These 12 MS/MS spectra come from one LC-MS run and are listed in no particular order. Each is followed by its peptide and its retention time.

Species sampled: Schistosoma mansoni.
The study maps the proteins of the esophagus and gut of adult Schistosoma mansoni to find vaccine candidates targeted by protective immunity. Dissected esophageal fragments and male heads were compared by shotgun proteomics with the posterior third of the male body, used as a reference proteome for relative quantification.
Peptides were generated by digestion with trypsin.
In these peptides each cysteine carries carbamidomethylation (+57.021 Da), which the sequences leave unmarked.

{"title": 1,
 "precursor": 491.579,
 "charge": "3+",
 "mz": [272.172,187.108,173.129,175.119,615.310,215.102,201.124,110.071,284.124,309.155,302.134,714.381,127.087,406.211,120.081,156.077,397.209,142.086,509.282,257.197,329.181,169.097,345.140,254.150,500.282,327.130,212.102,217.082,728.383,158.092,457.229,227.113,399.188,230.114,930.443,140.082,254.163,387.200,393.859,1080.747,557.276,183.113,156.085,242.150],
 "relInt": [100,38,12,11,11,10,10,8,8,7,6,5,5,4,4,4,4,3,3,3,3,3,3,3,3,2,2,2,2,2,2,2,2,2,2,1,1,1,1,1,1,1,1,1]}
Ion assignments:
y_1	175.119
y_2	272.172
y_3	387.200
y_4	500.282
y_5	615.310
y_6	714.381
b_2	215.102
b_3	302.134
y_1-17	158.092
y_2-18	254.163
b_3-18	284.124
b_4-18	397.209
a_2	187.108
int(SI-28)	173.129
int(SI-18)	183.113
int(SI)	201.124
int(QT-18)	212.102
int(TD)	217.082
int(QT)	230.114
int(IQ)	242.150
int(QTD-18)	327.130
int(SIQ)	329.181
int(QTD)	345.140
Possible sequences: {"DVSIQTDVDLDPR": "99%"}
Eluted at 52.0 min

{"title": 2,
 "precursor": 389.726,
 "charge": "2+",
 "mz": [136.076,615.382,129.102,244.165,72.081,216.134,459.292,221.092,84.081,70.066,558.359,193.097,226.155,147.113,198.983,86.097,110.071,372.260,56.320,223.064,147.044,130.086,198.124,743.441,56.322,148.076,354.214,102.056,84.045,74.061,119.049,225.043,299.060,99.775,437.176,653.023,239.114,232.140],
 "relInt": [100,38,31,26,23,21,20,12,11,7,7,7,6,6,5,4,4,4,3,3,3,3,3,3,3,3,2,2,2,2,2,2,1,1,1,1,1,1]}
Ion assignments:
y_1	147.113
y_2	244.165
y_3	372.260
y_4	459.292
y_5	558.359
y_6	615.382
b_2	221.092
y_1-18	129.102
y_1-17	130.086
y_2-18	226.155
a_2	193.097
int(SK-18)	198.124
int(SK)	216.134
P immonium	70.066
V immonium	72.081
K-17 immonium	84.081
Y immonium	136.076
Possible sequences: {"YGVSKPK": "99%"}
Eluted at 16.1 min

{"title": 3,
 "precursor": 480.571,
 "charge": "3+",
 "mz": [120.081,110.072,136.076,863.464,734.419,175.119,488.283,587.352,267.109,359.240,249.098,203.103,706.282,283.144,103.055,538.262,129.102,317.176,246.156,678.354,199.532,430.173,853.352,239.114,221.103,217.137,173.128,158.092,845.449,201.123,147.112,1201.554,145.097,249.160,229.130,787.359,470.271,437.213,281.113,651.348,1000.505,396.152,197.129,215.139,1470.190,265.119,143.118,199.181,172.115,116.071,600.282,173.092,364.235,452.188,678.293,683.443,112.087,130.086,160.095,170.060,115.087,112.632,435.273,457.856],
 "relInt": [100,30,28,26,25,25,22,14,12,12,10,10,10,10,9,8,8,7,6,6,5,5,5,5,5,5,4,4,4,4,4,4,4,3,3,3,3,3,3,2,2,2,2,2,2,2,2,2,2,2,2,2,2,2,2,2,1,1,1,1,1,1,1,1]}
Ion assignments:
y_1	175.119
y_2	246.156
y_3	359.240
y_4	488.283
y_5	587.352
y_6	734.419
y_7	863.464
b_5	706.282
b_6	853.352
y_1-17	158.092
y_2-17	229.130
y_4-18	470.271
y_7-18	845.449
a_2	283.144
a_5	678.293
int(EH-28)	239.114
int(EH-18)	249.098
int(EH)	267.109
int(EHE)	396.152
int(YEH)	430.173
H immonium	110.072
R-17 immonium	112.087
F immonium	120.081
Y immonium	136.076
Possible sequences: {"FYEHEFVELAR": "99%"}
Likely co-fragmented peptide: ILHAGGEIITFDR (3+, m/z 481.27): b_3 364.235, b_4 435.273, y_3 437.213, y_4 538.262, y_5 651.348, b_7 678.354
Eluted at 48.0 min

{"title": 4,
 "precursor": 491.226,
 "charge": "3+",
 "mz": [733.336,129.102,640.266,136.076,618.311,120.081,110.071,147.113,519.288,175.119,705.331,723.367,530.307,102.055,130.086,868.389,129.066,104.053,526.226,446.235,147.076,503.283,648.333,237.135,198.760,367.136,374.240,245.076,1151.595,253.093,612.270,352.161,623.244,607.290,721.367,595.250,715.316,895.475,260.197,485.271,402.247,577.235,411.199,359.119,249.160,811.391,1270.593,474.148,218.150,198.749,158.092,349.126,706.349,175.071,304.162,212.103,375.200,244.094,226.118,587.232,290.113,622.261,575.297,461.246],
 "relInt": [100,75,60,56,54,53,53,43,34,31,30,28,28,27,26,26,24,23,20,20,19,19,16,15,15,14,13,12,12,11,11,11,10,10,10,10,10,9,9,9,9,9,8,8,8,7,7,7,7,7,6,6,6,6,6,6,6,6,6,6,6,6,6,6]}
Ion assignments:
y_1	147.113
y_2	260.197
y_3	374.240
y_4	503.283
y_5	618.311
y_6	733.336
b_2	175.071
b_4	411.199
b_5	526.226
b_6	640.266
y_1-18	129.102
y_1-17	130.086
y_4-18	485.271
b_6-18	622.261
b_6-17	623.244
a_2	147.076
a_6	612.270
int(VHD)	352.161
int(DEN)	359.119
int(HDN)	367.136
int(DDEN)	474.148
E immonium	102.055
H immonium	110.071
Possible sequences: {"SSVHDNVDDENLK": "99%"}
Eluted at 22.6 min

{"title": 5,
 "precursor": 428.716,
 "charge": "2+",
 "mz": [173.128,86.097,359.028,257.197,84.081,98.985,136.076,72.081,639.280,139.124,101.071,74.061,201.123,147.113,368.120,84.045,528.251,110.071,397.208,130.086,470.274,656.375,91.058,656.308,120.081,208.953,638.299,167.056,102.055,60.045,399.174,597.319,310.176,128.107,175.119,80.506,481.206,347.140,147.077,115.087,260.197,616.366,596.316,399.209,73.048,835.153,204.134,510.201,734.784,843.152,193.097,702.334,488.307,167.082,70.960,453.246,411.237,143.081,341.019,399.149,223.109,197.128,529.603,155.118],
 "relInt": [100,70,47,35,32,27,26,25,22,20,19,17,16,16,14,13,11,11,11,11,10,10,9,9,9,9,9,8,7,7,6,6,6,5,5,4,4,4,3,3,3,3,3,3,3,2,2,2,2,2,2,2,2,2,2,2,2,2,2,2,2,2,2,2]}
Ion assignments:
y_1	147.113
y_2	310.176
y_3	397.208
y_4	528.251
y_5	656.308
b_2	201.123
y_1-17	130.086
y_5-18	638.299
y_5-17	639.280
a_1	74.061
a_2	173.128
int(QMS)	347.140
int(QMSY)	510.201
S immonium	60.045
V immonium	72.081
Q-17 immonium	84.045
K-17 immonium	84.081
Q immonium	101.071
Y immonium	136.076
Possible sequences: {"TVQMSYK": "99%"}
Eluted at 25.2 min

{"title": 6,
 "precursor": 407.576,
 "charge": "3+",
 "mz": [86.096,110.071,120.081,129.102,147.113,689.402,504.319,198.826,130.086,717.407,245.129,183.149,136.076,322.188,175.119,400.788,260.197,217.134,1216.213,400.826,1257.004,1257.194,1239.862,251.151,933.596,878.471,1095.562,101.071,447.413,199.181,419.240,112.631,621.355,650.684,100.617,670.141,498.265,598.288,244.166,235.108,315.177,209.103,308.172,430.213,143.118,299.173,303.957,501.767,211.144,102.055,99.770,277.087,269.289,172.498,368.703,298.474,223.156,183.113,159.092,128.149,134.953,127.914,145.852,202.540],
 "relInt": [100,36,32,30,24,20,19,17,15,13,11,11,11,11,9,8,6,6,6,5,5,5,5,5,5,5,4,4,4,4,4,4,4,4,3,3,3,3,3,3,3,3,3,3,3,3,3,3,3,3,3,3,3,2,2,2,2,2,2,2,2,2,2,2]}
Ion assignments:
y_1	147.113
y_2	260.197
y_4	504.319
y_6	689.402
b_2	211.144
b_4	419.240
b_7	717.407
y_1-18	129.102
y_1-17	130.086
a_2	183.149
int(AH)	209.103
int(PF-28)	217.134
int(HL-28)	223.156
int(PF)	245.129
int(HL)	251.151
int(LGQ)	299.173
int(HLG)	308.172
int(LAH)	322.188
L/I immonium	86.096
Q immonium	101.071
H immonium	110.071
F immonium	120.081
Possible sequences: {"PLAHLGQPFLK": "99%"}
Eluted at 46.5 min

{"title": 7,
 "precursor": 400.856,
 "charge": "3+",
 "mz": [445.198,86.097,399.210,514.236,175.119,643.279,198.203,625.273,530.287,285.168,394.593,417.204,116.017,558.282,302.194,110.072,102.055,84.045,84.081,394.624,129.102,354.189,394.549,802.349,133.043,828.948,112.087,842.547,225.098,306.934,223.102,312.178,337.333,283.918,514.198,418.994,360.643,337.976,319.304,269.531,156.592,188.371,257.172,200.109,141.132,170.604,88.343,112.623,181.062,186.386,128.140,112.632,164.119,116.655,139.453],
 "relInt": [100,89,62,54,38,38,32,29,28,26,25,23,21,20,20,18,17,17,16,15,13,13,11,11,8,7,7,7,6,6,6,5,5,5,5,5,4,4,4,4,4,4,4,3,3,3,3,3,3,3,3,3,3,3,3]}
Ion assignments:
y_1	175.119
y_2	312.178
y_2^2+	156.592
y_3	399.210
y_3^2+	200.109
y_4	514.236
y_5	643.279
b_2	285.168
b_3	445.198
b_3^2+	223.102
b_4	558.282
b_6	802.349
y_5-18	625.273
a_2	257.172
a_3	417.204
a_4	530.287
int(SH)	225.098
E-18 immonium	84.045
L/I immonium	86.097
E immonium	102.055
H immonium	110.072
R-17 immonium	112.087
C(cam) immonium	133.043
Possible sequences: {"RQCLEDSHR": "99%"}
Eluted at 14.4 min

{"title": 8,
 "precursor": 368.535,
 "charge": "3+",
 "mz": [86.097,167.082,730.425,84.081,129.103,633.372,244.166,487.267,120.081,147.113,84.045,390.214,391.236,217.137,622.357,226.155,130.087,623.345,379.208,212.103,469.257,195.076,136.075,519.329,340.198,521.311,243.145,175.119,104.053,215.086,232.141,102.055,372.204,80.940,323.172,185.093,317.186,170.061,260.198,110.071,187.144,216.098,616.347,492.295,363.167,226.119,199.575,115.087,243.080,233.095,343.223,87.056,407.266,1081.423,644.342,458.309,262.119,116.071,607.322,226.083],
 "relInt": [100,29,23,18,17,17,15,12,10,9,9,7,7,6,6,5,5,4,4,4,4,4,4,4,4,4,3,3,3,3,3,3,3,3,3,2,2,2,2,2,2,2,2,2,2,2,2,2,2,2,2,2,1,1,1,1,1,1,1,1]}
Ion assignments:
y_1	147.113
y_2	244.166
y_3	391.236
y_4	519.329
y_5	633.372
y_6	730.425
y_1-18	129.103
y_1-17	130.087
y_2-18	226.155
y_5-17	616.347
b_2-18	243.080
a_1	102.055
a_2	233.095
int(PN)	212.103
int(NK)	243.145
int(PNK)	340.198
int(NKF)	390.214
int(PNKF)	487.267
E-18 immonium	84.045
K-17 immonium	84.081
L/I immonium	86.097
N immonium	87.056
M immonium	104.053
F immonium	120.081
Possible sequences: {"EMLPNKFPK": "99%"}
Eluted at 34.6 min

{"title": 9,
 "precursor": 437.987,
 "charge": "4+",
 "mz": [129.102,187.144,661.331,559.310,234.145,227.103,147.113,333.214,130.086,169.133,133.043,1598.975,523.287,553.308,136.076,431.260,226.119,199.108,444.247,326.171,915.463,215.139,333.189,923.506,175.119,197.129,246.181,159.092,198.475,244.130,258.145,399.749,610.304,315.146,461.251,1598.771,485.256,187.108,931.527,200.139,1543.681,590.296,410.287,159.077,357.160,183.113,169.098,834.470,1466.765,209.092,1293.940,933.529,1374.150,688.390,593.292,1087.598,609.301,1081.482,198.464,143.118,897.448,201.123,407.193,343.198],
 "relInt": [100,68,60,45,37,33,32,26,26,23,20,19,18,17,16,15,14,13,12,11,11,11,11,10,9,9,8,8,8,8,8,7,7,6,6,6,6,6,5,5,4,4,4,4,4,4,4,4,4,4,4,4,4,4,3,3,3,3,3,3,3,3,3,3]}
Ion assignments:
y_1	147.113
y_2	234.145
y_3	333.214
y_5	559.310
y_8	915.463
b_3	343.198
b_5	593.292
b_7	834.470
b_8	931.527
y_1-18	129.102
y_1-17	130.086
y_4-18	444.247
y_8-18	897.448
b_3-17	326.171
a_2	187.108
int(PVC)	357.160
int(DKY)	407.193
int(KPVC)	485.256
C(cam) immonium	133.043
Y immonium	136.076
Possible sequences: {"VDKYSLKPVCPEVSK": "99%"}
Eluted at 32.8 min

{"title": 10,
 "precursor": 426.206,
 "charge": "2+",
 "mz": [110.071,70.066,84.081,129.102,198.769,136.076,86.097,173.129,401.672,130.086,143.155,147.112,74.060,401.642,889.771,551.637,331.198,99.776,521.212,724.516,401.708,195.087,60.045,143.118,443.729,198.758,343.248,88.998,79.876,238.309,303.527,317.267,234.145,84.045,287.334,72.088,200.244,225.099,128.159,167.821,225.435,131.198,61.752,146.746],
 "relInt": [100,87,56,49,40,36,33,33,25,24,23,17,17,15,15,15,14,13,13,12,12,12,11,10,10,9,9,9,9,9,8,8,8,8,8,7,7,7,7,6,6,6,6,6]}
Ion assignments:
y_1	147.112
y_2	234.145
y_3	331.198
b_2	195.087
b_4	521.212
y_1-18	129.102
y_1-17	130.086
S immonium	60.045
P immonium	70.066
K-17 immonium	84.081
H immonium	110.071
Y immonium	136.076
Possible sequences: {"HGYYPSK": "95%"}
Eluted at 18.0 min

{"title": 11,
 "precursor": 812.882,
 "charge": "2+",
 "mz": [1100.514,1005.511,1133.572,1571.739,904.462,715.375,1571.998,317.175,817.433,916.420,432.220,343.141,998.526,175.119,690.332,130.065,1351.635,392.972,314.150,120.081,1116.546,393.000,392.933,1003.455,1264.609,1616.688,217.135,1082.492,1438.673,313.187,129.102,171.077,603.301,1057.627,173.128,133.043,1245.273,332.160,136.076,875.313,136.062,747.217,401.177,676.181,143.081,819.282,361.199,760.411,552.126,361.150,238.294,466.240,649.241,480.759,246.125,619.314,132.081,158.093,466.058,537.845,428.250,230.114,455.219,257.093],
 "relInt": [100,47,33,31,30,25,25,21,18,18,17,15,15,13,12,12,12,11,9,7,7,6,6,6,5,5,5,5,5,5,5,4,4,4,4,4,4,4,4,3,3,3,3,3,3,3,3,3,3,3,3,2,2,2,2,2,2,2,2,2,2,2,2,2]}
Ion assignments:
y_1	175.119
y_2	361.199
y_6	760.411
y_7	817.433
y_8	904.462
y_9	1005.511
y_10	1133.572
y_11	1264.609
y_12	1351.635
y_13	1438.673
b_3	361.150
y_1-17	158.093
y_10-17	1116.546
b_3-18	343.141
a_2	246.125
Possible sequences: {"WSSMQTSGTQGLWR": "99%"}
Likely co-fragmented peptide: LSCGNCNSPFSIPSPESHSFGR (3+, m/z 813.03): y_4 466.240, y_5 603.301, y_6 690.332, y_8 916.420, y_9 1003.455, y_10 1100.514
Eluted at 50.4 min

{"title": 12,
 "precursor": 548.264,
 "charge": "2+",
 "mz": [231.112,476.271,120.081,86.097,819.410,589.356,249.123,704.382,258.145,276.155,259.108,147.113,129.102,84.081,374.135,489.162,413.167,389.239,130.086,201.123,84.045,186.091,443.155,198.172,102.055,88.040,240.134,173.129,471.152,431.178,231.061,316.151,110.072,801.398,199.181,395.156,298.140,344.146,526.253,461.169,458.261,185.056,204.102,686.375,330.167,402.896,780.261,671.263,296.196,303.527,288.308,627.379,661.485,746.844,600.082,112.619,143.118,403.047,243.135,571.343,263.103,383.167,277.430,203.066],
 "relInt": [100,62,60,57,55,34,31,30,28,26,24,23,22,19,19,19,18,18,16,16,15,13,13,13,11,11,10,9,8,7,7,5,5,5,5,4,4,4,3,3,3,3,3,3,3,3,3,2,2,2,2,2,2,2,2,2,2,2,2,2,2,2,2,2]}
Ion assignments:
y_1	147.113
y_2	276.155
y_3	389.239
y_4	476.271
y_5	589.356
y_6	704.382
y_7	819.410
y_1-18	129.102
y_1-17	130.086
y_2-18	258.145
y_4-18	458.261
y_5-18	571.343
y_6-18	686.375
y_7-18	801.398
b_2-18	259.108
b_3-18	374.135
b_4-18	489.162
a_1	102.055
a_2	249.123
int(LS-28)	173.129
int(LS)	201.123
int(DD-28)	203.066
int(DD)	231.061
int(LE)	243.135
int(FD)	263.103
int(DLS-18)	298.140
int(DLS)	316.151
int(SLE)	330.167
int(DDL)	344.146
int(DDLS)	431.178
E-18 immonium	84.045
K-17 immonium	84.081
L/I immonium	86.097
D immonium	88.040
F immonium	120.081
Possible sequences: {"EFDDLSLEK": "99%"}
Eluted at 46.7 min